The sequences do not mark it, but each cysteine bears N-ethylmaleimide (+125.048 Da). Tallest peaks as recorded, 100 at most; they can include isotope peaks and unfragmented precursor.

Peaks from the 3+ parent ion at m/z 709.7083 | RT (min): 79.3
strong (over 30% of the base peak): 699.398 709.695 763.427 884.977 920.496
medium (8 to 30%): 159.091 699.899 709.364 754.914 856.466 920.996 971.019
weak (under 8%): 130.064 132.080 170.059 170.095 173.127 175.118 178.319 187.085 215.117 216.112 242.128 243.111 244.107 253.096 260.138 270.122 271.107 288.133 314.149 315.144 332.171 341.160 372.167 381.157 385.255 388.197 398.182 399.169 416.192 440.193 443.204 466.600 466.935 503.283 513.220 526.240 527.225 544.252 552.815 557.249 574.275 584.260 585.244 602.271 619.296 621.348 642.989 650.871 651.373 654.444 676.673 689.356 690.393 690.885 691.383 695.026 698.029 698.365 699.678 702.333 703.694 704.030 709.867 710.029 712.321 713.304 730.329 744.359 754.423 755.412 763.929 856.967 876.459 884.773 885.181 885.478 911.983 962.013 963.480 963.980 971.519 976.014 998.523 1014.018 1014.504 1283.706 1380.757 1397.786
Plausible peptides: {"WTAGWQPPVFSSELRPLR": "99%"}
PTMs: none; Molecular formula: C100H147N27O25; Theoretical neutral mass: 2126.1061 Da; Bonds covered: 11 of 17
Fragment assignments: y1 +R 175.12, y3 +PL 385.26, y5 +LR 654.44, y9++ 552.82, y11++ +PV 650.87, y12 +P 1397.79, y12++ 699.40, y13++ +Q 763.43, y14++ +W 856.47, y15++ +G 884.98, y16++ +A 920.50, y17++ +T 971.02, b2 +WT 288.13, b4 +AG 416.19, b5 +W 602.27, b6 +Q 730.33, y11-NH3 1283.71, y12-NH3 1380.76, y12-H2O++ 690.39, y12-NH3++ 690.89, y13-H2O++ 754.42, y13-NH3++ 754.91, y15-NH3++ 876.46, y16-NH3++ 911.98, y17-H2O++ 962.01, b2-H2O 270.12, b3-H2O 341.16, b4-H2O 398.18, b5-H2O 584.26, b6-H2O 712.32, b6-NH3 713.30, a2 260.14, a4 388.20, a5 574.28, a6 702.33, internal GW-CO 216.11, internal GW 244.11, internal WQ 315.14, internal GWQ 372.17, internal AGWQ 443.20, immonium W 159.09, y11++ 13C 651.37, y12-NH3++ 13C 691.38, y12++ 13C 699.90, y13-NH3++ 13C 755.41, y13++ 13C 763.93, y14++ 13C 856.97, y15++ 13C 885.48, y16++ 13C 921.00, y17++ 13C 971.52

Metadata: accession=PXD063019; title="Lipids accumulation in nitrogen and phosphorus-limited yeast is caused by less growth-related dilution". The study covers Yarrowia lipolytica and Rhodotorula toruloides. Experimental condition: strain: IFO0880; material: cells; method: label-free data-dependent acquisition, Orbitrap Fusion Lumos. Enzyme used for proteolysis: trypsin. Tandem mass spectra were obtained by HCD.